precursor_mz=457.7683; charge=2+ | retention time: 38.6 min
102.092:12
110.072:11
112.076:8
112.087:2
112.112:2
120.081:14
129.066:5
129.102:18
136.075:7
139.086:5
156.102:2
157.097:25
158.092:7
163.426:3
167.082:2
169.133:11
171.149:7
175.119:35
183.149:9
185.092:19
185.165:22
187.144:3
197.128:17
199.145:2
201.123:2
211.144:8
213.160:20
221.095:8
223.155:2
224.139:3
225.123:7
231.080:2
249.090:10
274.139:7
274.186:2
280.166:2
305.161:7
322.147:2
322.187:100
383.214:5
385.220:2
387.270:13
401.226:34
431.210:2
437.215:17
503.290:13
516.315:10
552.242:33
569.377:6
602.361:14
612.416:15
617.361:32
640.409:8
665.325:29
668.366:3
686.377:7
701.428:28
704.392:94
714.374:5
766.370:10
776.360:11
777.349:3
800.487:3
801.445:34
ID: LPSTELVR [99%]
Mass error: -1.3 ppm | Matched intensity: 34% | Bond coverage: 7 of 7 | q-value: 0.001 | Observed mass: 913.522 Da
Ion assignments:
y(1) +R: 175.12
y(2) +V: 274.19
y(3) +L: 387.27
y(4) +E: 516.32
y(5) +T: 617.36
y(6) +S: 704.39
y(7) +P: 801.45
y(7) 2+: 401.23
b(2) +LP: 211.14
y(1)-NH3: 158.09
y(6)-H2O: 686.38
b(3)-H2O: 280.17
a(2): 183.15
int(STEL): 431.21
Imm-R-NH3: 112.09

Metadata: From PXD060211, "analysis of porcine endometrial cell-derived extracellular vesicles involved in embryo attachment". The sample was sourced from Sus scrofa domesticus. EVs isolated from serum-free conditioned medium of primary endometrial cells; proteins separated by 12.5% SDS-PAGE, in-gel trypsin digestion; nano-RP C18 LC (100 min gradient) on Q Exactive Plus, DDA; emPAI quantification. The digesting enzyme was trypsin.